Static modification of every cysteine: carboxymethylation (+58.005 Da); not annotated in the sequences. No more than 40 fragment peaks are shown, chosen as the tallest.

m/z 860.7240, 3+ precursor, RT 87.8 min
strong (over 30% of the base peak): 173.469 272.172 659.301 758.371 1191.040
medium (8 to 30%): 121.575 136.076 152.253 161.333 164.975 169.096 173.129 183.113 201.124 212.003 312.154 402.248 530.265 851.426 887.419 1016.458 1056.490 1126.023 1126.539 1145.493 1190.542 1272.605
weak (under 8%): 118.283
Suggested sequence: VTEGTIREEQEYEEEVEEEPR [0.99]
Formula: C107H166N28O46
Calculated mass: 2579.1511 Da
Intensity explained: 64%
Cleavages seen: 10 of 20
Protein match: Band 4.1-like protein 2 (EPB41L2, O43491)
Location: 762-782
Neutral mass: 2579.150 Da
Assignments: imm(Y) (136.076), a_2 (173.129), b_2-H2O (183.113), b_2 (201.124), y_2 (272.172), b_3-H2O (312.154), y_4 (530.265), y_5 (659.301), y_6 (758.371), y_7 (887.419), y_8 (1016.458), y_18++ (1126.023), b_10-NH3 (1126.539), y_9 (1145.493), y_19++ (1190.542), y_19++ 13C (1191.040), b_11 (1272.605)

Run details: Sample origin: Homo sapiens. Sample conditions: material: immortalized podocytes, streptavidin pulldown; treatment: BioID bait Rac1; genotype: wild type. The proteins underwent trypsin digestion. Which instrument? Orbitrap Fusion.